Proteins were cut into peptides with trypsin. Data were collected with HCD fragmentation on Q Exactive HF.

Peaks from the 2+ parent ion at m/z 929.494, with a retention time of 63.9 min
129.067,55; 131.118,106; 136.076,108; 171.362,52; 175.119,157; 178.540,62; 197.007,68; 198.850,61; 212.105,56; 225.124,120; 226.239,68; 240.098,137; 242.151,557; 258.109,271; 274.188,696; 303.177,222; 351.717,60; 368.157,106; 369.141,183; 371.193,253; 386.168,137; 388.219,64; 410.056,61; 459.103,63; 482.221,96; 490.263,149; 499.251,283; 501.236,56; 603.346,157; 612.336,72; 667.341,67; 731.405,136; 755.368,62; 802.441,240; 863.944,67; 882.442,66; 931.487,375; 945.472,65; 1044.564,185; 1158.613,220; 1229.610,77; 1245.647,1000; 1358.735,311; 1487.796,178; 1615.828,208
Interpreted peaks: 175.119 -> y1 +R | 274.188 -> y2 +V | 1245.647 -> y11 | 1358.735 -> y12 +I | 1487.796 -> y13 +E | 242.151 -> b2 +QL | 371.193 -> b3 +E | 225.124 -> b2-NH3 | 482.221 -> b4-H2O
Shortlist:
- QLEEIKRN(deam)ASGDELVR, 30%
- another sequence or form, 70%
Neutral mass: 1856.973 Da